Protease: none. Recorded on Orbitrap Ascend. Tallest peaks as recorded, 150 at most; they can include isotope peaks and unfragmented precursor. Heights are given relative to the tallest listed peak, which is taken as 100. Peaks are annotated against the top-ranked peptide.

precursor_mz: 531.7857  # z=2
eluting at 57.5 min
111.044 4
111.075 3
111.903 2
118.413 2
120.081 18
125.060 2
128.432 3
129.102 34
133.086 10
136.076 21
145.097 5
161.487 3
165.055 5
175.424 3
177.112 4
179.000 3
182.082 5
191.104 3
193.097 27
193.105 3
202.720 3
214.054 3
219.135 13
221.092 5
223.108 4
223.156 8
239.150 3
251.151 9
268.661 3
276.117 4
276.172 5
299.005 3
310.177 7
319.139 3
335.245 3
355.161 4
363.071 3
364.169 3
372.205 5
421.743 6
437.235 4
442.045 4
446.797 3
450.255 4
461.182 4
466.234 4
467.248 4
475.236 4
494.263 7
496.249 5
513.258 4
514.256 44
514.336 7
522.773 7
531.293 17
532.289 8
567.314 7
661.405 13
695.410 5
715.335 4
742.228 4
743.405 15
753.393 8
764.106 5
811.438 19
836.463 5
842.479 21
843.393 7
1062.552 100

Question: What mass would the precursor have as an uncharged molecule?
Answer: Mass (neutral) 1061.557 Da, computed as (m/z − 1.00728) × 2.

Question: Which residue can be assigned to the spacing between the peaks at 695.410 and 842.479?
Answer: The step is 147.069; phenylalanine (F) has residue mass 147.068 and matches it.

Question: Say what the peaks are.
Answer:
182.082 y(1) +Y
310.177 y(2) +K
567.314 y(5) +SGL
695.410 y(6) +K
842.479 y(7) +F
421.743 y(7)++
221.092 b(2) +GY
753.393 b(7)
193.097 a(2)
120.081 imm. F
136.076 imm. Y

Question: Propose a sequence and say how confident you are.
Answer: GYFKSGLKY
Estimated confidence: 99%

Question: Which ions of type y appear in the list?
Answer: y1, y2, y5, y6 and y7.

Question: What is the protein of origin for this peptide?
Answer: Gelsolin (GSN, P06396), residues 159 to 167; it is shared, with other genes numbering 1.